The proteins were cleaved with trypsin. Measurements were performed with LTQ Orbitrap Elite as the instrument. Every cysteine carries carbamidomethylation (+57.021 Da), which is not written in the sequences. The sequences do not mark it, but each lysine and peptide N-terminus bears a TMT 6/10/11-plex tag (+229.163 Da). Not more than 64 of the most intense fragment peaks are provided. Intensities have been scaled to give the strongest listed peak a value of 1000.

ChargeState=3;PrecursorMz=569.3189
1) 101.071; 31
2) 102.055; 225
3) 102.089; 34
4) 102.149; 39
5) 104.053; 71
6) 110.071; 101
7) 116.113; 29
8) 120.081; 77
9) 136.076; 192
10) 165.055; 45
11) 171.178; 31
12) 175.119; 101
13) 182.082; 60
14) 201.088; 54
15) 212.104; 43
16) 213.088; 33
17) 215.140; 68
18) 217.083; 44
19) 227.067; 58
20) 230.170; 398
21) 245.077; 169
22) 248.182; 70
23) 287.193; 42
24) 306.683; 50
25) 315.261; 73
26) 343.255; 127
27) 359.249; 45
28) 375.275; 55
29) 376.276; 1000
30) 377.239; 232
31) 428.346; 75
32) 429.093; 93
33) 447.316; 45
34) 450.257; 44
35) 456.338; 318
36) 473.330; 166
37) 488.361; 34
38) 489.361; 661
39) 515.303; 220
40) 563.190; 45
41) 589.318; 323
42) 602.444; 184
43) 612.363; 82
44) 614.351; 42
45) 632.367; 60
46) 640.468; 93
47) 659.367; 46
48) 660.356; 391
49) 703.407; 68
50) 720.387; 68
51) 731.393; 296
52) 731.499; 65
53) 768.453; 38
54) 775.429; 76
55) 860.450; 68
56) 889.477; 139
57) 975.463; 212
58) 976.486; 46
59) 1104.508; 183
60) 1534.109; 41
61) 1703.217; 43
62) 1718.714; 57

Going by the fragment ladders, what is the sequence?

Precursor m/z = 569.3189, charge = 3+, neutral mass = 1704.935 Da.

y ladder as read from the C-terminus, with water plus a proton (19.018) as the base:
y1 376.276: +357.258 = K(+229.16)
y2 489.361: +113.085 = L/I
y3 602.444: +113.083 = L/I
MH+ - last y ion: 1103.50 = unidentified residues

Beginning at a proton (1.007), read the b ions from the N-terminus:
b1 377.239: +376.232 = F with the terminal +229.16
b3 589.318: +212.079 = perhaps D + P (order unknown)
b4 660.356: +71.038 = A
b5 731.393: +71.037 = A
b7 975.463: +244.070 = perhaps D + E, or M(+15.99) + P (order unknown)
b8 1104.508: +129.045 = E
Whole peptide (MH+, less water) minus the last b ion: 583.42 = unidentified residues

Reading, N- to C-terminus: F(212.079 Da)AA(244.070 Da)ELLK (unresolved stretches are given as masses). L stands for leucine or isoleucine, which have the same mass.

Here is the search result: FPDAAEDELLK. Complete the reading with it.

212.079: PD, 212.080 by calculation
244.070: ED, 244.070 by calculation
The peptide's calculated mass is 1704.934 Da.

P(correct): 99%
Peak labels:
376.276 y1
489.361 y2
602.444 y3
377.239 b1
589.318 b3
660.356 b4
731.393 b5
975.463 b7
1104.508 b8
359.249 y1-17
201.088 int. AE
213.088 int. PD
217.083 int. ED-28
227.067 int. ED-18
245.077 int. ED
102.055 immonium E
120.081 immonium F
230.170 intact tag